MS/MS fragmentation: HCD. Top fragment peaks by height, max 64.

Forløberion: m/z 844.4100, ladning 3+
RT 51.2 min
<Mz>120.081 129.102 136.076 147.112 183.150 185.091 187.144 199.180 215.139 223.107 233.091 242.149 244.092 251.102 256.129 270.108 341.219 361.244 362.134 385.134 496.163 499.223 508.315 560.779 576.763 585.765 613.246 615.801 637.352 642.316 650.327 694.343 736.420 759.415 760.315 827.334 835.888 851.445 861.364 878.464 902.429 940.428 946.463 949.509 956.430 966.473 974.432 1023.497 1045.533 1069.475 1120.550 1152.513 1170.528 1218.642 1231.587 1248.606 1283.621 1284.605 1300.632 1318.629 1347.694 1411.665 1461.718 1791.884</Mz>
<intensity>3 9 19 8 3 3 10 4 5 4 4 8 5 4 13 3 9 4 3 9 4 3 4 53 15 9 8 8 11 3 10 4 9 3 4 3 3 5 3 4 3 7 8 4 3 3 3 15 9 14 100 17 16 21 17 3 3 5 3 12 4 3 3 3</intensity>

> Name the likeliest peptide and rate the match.
YSEFKGDLETLQPGDDVEFTIK
Probability correct: 99%
Could also be: -

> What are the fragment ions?
120.08: Imm-F
129.10: y1-18
136.08: Imm-Y
147.11: y1
187.14: internal TL-28
215.14: internal TL
223.11: a2
233.09: b2-18
242.15: internal LQ
251.10: b2
270.11: internal PGD
361.24: y3
362.13: b3-18
385.13: internal PGDD
508.32: y4
560.78: y10^2
576.76: b10-18^2
585.77: b10^2
613.25: internal PGDDVE
615.80: y11-18^2
637.35: y5
642.32: b11^2
736.42: y6
851.45: y7
940.43: b8
966.47: y8
1023.50: y9
1069.48: b9
1120.55: y10
1152.51: b10-18
1170.53: b10
1231.59: y11-17
1248.61: y11
1283.62: b11
1411.67: b12

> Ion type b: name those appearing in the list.
b2, b8, b9, b10, b11 and b12.

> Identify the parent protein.
Cold shock domain-containing protein E1 (CSDE1, O75534), residues 213 to 234.